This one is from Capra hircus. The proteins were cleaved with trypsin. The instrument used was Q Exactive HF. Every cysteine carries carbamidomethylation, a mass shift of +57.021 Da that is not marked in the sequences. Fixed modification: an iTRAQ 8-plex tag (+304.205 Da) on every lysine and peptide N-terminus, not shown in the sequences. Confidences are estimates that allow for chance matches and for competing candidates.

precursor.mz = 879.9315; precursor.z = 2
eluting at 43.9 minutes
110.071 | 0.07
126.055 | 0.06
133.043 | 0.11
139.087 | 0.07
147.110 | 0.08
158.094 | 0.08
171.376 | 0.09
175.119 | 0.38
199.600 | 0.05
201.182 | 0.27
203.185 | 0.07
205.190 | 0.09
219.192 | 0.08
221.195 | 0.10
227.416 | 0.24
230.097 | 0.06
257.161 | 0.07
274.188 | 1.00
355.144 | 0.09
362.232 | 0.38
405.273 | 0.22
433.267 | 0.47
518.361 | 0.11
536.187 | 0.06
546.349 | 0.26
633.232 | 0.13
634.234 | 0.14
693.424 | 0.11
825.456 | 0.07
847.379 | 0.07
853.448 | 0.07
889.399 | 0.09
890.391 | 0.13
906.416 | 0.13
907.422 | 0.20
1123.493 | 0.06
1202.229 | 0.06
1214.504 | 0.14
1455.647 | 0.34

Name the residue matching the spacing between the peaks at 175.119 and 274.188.
The distance between the peaks is 99.069, which fits the residue mass of valine (V), 99.068.

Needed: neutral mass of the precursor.
1757.848 Da. Working: subtract the proton mass 1.00728 from the m/z, then multiply by 2.

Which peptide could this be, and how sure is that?
GAIFCPPCYDVR
Probability: 0.99

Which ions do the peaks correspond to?
133.043 imm C(cam), 158.094 y_1-NH3, 175.119 y_1, 257.161 y_2-NH3, 274.188 y_2, 355.144 internal CPP, 362.232 b_1, 405.273 a_2, 433.267 b_2, 518.361 a_3, 546.349 b_3, 633.232 internal PPCYD, 693.424 b_4, 825.456 a_5, 853.448 b_5, 889.399 y_7-NH3, 906.416 y_7

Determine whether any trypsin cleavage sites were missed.
No site was missed.